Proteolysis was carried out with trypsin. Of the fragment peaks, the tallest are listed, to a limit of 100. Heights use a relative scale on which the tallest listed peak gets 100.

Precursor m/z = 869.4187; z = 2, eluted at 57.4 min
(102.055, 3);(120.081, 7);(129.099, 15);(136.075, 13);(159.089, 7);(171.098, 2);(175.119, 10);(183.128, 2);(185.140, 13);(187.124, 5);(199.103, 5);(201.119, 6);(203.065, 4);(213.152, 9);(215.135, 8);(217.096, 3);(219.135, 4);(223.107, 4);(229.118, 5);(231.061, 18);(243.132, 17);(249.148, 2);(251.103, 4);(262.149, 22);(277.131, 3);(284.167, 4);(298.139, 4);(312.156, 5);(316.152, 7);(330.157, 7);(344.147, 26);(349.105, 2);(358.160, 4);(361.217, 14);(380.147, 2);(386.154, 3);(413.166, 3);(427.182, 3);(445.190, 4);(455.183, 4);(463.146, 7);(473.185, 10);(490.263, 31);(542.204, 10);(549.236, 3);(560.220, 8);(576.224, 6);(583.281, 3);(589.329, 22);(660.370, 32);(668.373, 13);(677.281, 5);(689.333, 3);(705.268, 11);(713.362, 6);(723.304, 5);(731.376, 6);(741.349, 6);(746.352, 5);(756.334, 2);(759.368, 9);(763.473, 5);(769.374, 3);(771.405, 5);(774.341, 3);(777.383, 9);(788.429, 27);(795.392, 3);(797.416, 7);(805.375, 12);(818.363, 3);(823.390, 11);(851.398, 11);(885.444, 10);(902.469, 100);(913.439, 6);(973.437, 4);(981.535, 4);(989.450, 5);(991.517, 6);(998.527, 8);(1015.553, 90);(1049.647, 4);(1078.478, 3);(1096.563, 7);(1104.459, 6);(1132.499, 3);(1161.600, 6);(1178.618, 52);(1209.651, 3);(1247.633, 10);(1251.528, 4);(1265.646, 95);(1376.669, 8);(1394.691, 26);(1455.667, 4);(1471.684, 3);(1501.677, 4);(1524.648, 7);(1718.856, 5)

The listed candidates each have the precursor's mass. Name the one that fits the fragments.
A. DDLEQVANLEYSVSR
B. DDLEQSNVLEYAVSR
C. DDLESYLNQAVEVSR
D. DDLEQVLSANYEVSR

Option C: DDLESYLNQAVEVSR. Series b and y, matched ions: 8 for A, 8 for B, 17 for C and 9 for D.

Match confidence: 99%
Assignments: 102.06 immonium E, 136.08 immonium Y, 175.12 y1+, 203.07 a2+, 223.11 internal-SY-CO, 229.12 internal-DL, 231.06 b2+, 243.13 internal-LE, 251.10 internal-SY, 262.15 y2+, 316.15 a3+, 344.15 b3+, 358.16 internal-DLE, 361.22 y3+, 380.15 internal-ESY, 445.19 a4+, 455.18 b4-H2O+, 473.19 b4+, 490.26 y4+, 542.20 b5-H2O+, 560.22 b5+, 589.33 y5+, 660.37 y6+, 689.33 y12-NH3++, 705.27 b6-H2O+, 771.41 y7-NH3+, 788.43 y7+, 818.36 b7-H2O+, 885.44 y8-NH3+, 902.47 y8+, 998.53 y9-NH3+, 1015.55 y9+, 1078.48 b9+, 1161.60 y10-NH3+, 1178.62 y10+, 1247.63 y11-H2O+, 1265.65 y11+, 1376.67 y12-H2O+, 1394.69 y12+